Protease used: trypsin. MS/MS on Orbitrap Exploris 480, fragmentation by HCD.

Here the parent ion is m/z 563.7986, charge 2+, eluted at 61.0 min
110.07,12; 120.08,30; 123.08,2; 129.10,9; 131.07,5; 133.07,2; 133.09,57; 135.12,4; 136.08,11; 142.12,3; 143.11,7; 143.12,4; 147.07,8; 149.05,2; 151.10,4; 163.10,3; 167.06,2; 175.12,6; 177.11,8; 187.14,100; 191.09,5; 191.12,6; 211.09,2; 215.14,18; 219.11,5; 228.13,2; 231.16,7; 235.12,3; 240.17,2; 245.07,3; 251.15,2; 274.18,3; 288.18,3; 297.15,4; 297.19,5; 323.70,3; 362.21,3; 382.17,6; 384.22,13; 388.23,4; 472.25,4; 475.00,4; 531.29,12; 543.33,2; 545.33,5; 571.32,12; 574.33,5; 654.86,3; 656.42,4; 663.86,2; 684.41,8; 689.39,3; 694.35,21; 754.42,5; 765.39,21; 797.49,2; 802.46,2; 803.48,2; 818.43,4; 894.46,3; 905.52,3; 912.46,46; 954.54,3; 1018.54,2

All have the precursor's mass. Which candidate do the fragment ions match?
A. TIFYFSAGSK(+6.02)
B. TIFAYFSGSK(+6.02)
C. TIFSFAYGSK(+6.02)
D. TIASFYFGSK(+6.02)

B
Totals of matched b and y ions: 7 for A, 9 for B, 7 for C and 4 for D.

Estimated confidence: 99%
Matched peaks:
240.17  y(2)
297.19  y(3)
384.22  y(4)
531.29  y(5)
694.35  y(6)
765.39  y(7)
912.46  y(8)
215.14  b(2)
362.21  b(3)
135.12  y(1)-H2O
894.46  y(8)-H2O
187.14  a(2)
219.11  int(FA)
382.17  int(FAY)
120.08  F immonium
136.08  Y immonium